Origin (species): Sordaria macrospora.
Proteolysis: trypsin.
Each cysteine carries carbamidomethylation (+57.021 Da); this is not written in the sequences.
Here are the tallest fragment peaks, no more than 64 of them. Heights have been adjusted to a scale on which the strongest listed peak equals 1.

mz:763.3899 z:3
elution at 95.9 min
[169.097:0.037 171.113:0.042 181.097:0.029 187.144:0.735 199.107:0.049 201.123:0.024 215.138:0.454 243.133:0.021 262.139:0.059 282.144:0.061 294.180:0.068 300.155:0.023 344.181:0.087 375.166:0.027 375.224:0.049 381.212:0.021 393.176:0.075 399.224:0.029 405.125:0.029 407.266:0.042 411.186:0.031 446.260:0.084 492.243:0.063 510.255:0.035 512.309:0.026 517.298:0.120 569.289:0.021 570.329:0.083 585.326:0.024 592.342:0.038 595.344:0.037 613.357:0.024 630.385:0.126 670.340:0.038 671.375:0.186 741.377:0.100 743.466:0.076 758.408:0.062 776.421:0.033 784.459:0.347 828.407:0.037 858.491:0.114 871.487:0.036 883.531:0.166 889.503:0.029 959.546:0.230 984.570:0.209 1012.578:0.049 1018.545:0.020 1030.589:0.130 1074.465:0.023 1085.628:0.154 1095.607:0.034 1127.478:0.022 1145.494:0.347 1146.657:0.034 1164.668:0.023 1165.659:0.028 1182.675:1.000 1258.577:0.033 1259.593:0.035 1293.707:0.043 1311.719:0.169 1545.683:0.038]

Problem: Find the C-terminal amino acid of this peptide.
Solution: K, lysine.

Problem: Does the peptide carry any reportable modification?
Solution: Negative.

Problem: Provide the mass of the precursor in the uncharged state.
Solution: Subtract 1.00728 from the m/z and multiply the result by 3: 2287.148 Da.

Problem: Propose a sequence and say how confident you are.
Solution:
- APPTTTTASSDDLATDILAALDK | 0.99

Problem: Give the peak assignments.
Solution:
1145.494  b12
959.546  y9
630.385  y6
517.298  y5
858.491  y8
741.377  b8
446.260  y4
743.466  y7
282.144  internal PTT-H2O
262.139  y2
375.224  y3
1545.683  b16
670.340  b7
828.407  b9
169.097  b2
1258.577  b13
405.125  internal SSDD
613.357  y6-NH3
300.155  internal PTT
1127.478  b12-H2O
569.289  b6
Looks chimeric with: TLEPTTVLTYLFK [z=2] - b2 215.138, y2 294.180, b3 344.181, y3 407.266, y4 570.329, y5 671.375, y6 784.459, y7 883.531, y8 984.570, y9 1085.628, y10 1182.675, y11 1311.719